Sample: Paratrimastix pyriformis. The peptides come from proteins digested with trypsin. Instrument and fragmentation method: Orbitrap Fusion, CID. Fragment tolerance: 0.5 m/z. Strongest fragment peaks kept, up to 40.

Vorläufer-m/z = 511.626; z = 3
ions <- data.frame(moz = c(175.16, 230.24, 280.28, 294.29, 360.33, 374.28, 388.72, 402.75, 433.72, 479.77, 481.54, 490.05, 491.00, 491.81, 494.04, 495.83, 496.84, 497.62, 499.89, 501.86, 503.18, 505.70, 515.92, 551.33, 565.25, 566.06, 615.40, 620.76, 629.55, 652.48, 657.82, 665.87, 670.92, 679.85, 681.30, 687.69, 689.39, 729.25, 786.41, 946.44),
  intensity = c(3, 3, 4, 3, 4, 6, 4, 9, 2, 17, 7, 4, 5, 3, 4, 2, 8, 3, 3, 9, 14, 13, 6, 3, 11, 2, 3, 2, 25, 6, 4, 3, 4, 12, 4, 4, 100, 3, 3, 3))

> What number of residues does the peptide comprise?
9 residues in total.

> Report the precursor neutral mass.
Evaluating 3 × (m/z − 1.00728) gives 1531.856 Da.

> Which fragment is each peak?
175.16,y(1)
294.29,b(1)²⁺
374.28,b(2)²⁺
402.75,b(3)²⁺
503.18,y(4)
505.70,precursor-H2O³⁺
515.92,b(5)²⁺
565.25,b(6)²⁺
629.55,b(7)²⁺
679.85,b(8)²⁺
946.44,y(8)

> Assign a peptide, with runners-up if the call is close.
[+229.1629]-K[+229.1629]C[+57.0215]GPEVQTR
Certainty: 99%

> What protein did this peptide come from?
Eukaryotic initiation factor 4E (PAPYR_1978, A0ABQ8UQH3), residues 121 to 129.

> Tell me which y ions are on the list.
y1, y4 and y8.